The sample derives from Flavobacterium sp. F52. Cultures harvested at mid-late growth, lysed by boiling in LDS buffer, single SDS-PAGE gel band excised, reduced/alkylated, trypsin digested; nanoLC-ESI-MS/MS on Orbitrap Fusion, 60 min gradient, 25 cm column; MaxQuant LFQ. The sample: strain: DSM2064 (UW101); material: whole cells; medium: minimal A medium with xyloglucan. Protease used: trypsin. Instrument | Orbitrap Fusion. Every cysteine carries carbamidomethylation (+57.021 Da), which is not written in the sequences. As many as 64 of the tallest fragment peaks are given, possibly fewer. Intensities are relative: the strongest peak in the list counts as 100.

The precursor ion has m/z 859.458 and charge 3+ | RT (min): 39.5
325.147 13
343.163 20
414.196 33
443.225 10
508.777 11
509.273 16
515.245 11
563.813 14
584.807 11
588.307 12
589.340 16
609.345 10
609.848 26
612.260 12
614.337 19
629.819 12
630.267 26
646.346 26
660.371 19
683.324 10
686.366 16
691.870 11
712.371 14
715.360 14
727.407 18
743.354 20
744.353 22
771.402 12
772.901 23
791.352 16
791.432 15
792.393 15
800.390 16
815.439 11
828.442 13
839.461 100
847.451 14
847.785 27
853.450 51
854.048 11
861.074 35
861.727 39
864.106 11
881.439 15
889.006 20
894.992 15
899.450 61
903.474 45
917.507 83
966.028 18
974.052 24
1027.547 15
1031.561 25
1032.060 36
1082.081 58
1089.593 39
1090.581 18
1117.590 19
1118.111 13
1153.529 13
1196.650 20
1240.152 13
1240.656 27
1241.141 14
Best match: PSSAATDLGVPYVTKPEGALLAQYK
Probability correct: 99%
Other contenders: nothing close
Formula: C117H186N28O37; Theoretical neutral mass: 2575.3534 Da; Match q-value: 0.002; Measured neutral mass: 2575.352 Da; Peptide ends: one end was not made by the enzyme
Assigned peaks:
325.15 → b4-H2O
343.16 → b4
414.20 → b5
509.27 → y4
515.25 → b6
609.35 → y11(2+)
612.26 → b7-H2O
630.27 → b7
715.36 → a8
743.35 → b8
800.39 → b9
839.46 → y15(2+)
853.45 → prec-H2O(3+)
881.44 → b10-H2O
889.01 → y16(2+)
899.45 → b10
917.51 → y17(2+)
974.05 → y18(2+)
1031.56 → y19(2+)
1032.06 → y19(2+) isotope
1082.08 → y20(2+)
1089.59 → y10
1117.59 → y21(2+)
1196.65 → y23(2+)
1240.15 → y24(2+)
1240.66 → y24(2+) isotope